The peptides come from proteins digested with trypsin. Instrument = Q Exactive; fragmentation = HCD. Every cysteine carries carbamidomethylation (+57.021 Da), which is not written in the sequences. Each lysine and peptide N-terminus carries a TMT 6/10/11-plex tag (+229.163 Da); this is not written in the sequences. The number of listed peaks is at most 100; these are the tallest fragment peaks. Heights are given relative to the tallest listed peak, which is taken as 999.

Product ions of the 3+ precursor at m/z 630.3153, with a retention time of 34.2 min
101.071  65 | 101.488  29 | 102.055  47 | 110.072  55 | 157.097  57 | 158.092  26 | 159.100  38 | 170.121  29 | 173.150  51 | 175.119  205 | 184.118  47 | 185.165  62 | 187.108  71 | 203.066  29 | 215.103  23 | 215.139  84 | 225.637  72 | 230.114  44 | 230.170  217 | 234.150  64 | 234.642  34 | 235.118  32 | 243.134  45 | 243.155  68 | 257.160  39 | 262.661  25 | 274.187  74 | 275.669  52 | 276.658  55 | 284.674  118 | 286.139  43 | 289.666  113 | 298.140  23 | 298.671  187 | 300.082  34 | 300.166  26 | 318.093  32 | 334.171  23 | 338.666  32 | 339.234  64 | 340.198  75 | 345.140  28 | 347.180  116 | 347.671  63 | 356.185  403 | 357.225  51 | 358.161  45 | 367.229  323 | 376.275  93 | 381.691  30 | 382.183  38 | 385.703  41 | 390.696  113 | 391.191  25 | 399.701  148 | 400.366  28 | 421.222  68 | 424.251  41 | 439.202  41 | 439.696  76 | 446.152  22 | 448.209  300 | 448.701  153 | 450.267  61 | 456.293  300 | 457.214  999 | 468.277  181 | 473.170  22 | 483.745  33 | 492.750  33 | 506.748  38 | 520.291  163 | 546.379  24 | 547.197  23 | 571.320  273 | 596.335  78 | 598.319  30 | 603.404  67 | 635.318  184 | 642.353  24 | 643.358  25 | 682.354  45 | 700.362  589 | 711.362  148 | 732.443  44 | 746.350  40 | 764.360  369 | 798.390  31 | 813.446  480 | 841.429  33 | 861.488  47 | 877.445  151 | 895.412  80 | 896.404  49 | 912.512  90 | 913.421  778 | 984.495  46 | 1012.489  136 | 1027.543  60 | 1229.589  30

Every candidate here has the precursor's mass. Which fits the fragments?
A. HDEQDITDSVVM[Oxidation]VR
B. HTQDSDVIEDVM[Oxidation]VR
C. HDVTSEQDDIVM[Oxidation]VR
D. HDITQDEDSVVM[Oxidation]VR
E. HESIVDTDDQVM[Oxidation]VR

Answer: B (HTQDSDVIEDVM[Oxidation]VR). Matched b and y ions by option: 6 for A, 21 for B, 6 for C, 6 for D and 6 for E.

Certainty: 0.99
Fragment assignments: imm Q at 101.071, imm E at 102.055, imm H at 110.072, y1-NH3 at 158.092, y1 at 175.119, b1(2+) at 184.118, int. DV-CO at 187.108, int. DS at 203.066, int. DV at 215.103, int. IE-CO at 215.139, b2-H2O(2+) at 225.637, int. TQ at 230.114, tag ion at 230.170, b2(2+) at 234.642, int. IE at 243.134, y2-NH3 at 257.160, y2 at 274.187, b3-H2O(2+) at 289.666, b3(2+) at 298.671, int. DSD-H2O at 300.082, int. DSD at 318.093, a1 at 339.234, int. TQD at 345.140, b4-H2O(2+) at 347.180, b4-NH3(2+) at 347.671, b4(2+) at 356.185, y3-CH4SO at 357.225, int. IED at 358.161, b1 at 367.229, b5-H2O(2+) at 390.696, b5-NH3(2+) at 391.191, b5(2+) at 399.701, y3 at 421.222, int. QDSD at 446.152, b6-H2O(2+) at 448.209, b6-NH3(2+) at 448.701, b2-H2O at 450.267, y4-CH4SO at 456.293, b6(2+) at 457.214, b2 at 468.277, b7(2+) at 506.748, y4 at 520.291, y5-CH4SO at 571.320, b3 at 596.335, y5 at 635.318, y6-CH4SO at 700.362, b4 at 711.362, y6-H2O at 746.350, y6 at 764.360, b5 at 798.390, y7-CH4SO at 813.446, y7 at 877.445, b6-H2O at 895.412, y8-CH4SO at 912.512, b6 at 913.421, a7 at 984.495, b7 at 1012.489, y9-CH4SO at 1027.543